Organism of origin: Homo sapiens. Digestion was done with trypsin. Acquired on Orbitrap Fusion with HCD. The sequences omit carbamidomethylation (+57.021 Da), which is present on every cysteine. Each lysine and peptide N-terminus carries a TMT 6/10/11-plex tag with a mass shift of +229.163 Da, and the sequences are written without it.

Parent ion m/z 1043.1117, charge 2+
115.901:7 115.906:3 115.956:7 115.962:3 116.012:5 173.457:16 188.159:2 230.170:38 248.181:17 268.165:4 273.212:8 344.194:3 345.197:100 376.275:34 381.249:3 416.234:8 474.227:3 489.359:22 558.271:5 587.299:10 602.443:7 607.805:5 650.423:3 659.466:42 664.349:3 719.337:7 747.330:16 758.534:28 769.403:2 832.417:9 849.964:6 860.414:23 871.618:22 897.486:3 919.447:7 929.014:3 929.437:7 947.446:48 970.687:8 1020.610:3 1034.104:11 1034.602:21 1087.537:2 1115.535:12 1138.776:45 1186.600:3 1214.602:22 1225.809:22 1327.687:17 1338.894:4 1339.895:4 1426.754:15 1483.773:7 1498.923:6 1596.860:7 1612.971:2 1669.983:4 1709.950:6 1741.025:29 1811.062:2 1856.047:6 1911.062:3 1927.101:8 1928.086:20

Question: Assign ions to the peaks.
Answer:
- 376.275: y1
- 489.359: y2
- 602.443: y3
- 659.466: y4
- 758.534: y5
- 871.618: y6
- 970.687: y7
- 1138.776: y9
- 1225.809: y10
- 1338.894: y11
- 1498.923: y12
- 1612.971: y13
- 1669.983: y14
- 1741.025: y15
- 345.197: b1
- 416.234: b2
- 587.299: b4
- 747.330: b5
- 860.414: b6
- 947.446: b7
- 1115.535: b9
- 1214.602: b10
- 1327.687: b11
- 1426.754: b12
- 1483.773: b13
- 1596.860: b14
- 1709.950: b15
- 929.437: b7-H2O
- 719.337: a5
- 832.417: a6
- 919.447: a7
- 1087.537: a9
- 1034.104: parent-H2O²⁺
- 1034.602: parent-NH3²⁺
- 268.165: internal-PAV
- 381.249: internal-PAVI
- 230.170: cleaved tag
- 1339.895: y11 13C

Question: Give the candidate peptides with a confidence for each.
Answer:
1. N(+0.98)AGNCLSPAVIVGLLK (prob. 99%)

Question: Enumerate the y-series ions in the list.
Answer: y1, y2, y3, y4, y5, y6, y7, y9, y10, y11, y12, y13, y14 and y15.

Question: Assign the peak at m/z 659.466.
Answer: The annotation at m/z 659.466 is y4, which stands for the last 4 residues (GLLK), charge 1+.